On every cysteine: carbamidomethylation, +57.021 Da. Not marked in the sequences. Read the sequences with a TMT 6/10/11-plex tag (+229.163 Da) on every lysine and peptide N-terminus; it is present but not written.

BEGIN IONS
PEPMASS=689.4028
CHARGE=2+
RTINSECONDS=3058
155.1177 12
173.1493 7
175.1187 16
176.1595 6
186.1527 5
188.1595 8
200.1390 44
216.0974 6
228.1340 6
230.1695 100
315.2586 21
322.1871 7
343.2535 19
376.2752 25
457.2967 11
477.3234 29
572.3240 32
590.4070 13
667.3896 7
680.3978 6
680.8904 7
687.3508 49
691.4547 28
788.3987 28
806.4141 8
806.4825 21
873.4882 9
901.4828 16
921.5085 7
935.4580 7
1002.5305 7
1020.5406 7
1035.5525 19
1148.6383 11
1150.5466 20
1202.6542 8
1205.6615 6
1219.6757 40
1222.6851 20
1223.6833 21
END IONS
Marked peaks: 230.1695: tag ion | 687.3508: b(4)+ | 572.3240: b(3)+ | 477.3234: y(2)+ | 788.3987: b(5)+ | 691.4547: y(4)+ | 376.2752: y(1)+ | 806.4825: y(5)+ | 315.2586: a(1)+ | 1035.5525: y(7)+ | 343.2535: b(1)+ | 901.4828: b(6)+ | 590.4070: y(3)+ | 457.2967: b(2)+ | 873.4882: a(6)+ | 1002.5305: b(7)+ | 680.8904: precursor-NH3++ | 921.5085: y(6)+ | 680.3978: precursor-H2O++
Shortlist:
- LNDDTITK | confident, 99%
Calculated mass: 1376.7917 Da; Precursor mass error: -0.5 ppm; Matched intensity: 62%; Bonds covered: 7 of 7; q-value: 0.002; Measured neutral mass: 1376.791 Da; Cleavage: one end was not made by the enzyme; Order not shown by the fragments: none

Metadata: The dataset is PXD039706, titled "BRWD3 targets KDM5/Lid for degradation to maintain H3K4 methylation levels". The sample material stems from Drosophila melanogaster. Protein cleavage by trypsin. Spectra were recorded on Orbitrap Fusion using HCD fragmentation.